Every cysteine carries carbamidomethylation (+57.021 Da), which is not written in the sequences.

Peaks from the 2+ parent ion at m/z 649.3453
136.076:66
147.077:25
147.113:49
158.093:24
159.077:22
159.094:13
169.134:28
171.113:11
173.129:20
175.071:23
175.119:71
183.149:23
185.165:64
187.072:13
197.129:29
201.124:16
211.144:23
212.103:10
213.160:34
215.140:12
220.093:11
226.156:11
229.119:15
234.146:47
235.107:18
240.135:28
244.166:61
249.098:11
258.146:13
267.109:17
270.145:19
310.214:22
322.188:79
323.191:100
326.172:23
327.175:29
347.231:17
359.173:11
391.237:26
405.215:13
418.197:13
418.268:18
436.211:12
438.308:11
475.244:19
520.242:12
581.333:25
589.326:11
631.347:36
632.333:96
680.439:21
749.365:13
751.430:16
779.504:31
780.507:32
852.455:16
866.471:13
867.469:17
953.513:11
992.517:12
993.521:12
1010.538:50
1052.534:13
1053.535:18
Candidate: SSIGTSFNLFPK, 99%
PTMs: none; Molecular formula: C60H92N14O18; Error: +3.6 ppm; Intensity explained: 19%; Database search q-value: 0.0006
Fragment assignments:
* 147.113 = y1
* 244.166 = y2
* 391.237 = y3
* 852.455 = y7
* 953.513 = y8
* 1010.538 = y9
* 175.071 = b2
* 226.156 = y2-H2O
* 992.517 = y9-H2O
* 270.145 = b3-H2O
* 147.077 = a2
* 993.521 = y9-H2O isotope
Probable second peptide in the scan: VLEKPIVIDADGLYAISK (3+), giving b2 213.160, y2 234.146, y3 347.231, y4 418.268, y5 581.333, b6 680.439, b7 779.504, y10 1052.534

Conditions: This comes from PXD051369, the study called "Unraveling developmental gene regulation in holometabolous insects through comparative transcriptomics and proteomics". Sample species: Bombyx mori. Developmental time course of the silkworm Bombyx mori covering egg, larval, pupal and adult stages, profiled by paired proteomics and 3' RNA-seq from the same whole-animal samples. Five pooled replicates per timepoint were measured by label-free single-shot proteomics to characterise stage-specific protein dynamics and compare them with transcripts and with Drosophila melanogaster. Sample conditions: material: whole animal; time: pupa, day 3 post-pupation; stage: pupa. The proteins were cleaved with trypsin. Instrument: Orbitrap Exploris 480; fragmentation: HCD.